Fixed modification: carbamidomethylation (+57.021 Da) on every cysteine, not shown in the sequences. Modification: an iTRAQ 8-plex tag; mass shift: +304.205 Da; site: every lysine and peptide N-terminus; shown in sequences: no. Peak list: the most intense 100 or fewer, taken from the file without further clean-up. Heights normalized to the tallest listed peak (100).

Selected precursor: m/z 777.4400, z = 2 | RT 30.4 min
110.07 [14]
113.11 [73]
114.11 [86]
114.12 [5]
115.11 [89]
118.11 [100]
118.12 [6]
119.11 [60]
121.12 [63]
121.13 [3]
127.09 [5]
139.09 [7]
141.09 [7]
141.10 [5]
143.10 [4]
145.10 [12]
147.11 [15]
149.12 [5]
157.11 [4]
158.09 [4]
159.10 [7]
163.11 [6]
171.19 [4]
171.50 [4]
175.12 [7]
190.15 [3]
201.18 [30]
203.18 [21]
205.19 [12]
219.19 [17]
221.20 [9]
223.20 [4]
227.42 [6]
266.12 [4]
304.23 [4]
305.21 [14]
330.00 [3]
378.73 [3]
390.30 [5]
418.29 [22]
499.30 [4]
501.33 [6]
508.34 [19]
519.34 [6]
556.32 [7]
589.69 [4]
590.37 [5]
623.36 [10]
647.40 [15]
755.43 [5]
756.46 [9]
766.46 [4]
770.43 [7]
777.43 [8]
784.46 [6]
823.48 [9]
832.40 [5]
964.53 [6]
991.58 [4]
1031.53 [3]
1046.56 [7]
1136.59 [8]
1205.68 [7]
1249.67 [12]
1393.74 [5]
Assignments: 508.34: y2 | 623.36: y3 | 770.43: y4 | 964.53: y6 | 1136.59: y8 | 418.29: b1 | 519.34: b2 | 590.37: b3 | 647.40: b4 | 784.46: b5 | 1046.56: b7 | 501.33: b2-H2O | 766.46: b5-H2O | 390.30: a1 | 756.46: a5 | 266.12: int. AGH | 110.07: immonium H | 305.21: cleaved tag | 113.11: reporter ion | 114.11: reporter ion | 114.12: reporter ion | 115.11: reporter ion | 118.11: reporter ion | 118.12: reporter ion | 119.11: reporter ion | 121.12: reporter ion
Top candidate: LTAGHFDGK
Confidence in the match: high
Calculated mass: 1552.8823 Da; Precursor error: -10.8 ppm; Explained intensity: 69%; Cleavages seen: 7 of 8; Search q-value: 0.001; Organism: Capra hircus; Observed mass: 1552.865 Da; Residues the ladder does not order: G8-K9

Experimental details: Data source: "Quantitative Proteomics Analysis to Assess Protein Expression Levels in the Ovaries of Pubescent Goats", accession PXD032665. The sample is from Capra hircus. Sample details: strain: Anhui white goat; material: ovary; itraq mix: prepubertal and pubertal ovaries. Proteolytic enzyme: trypsin. Instrument = Q Exactive HF.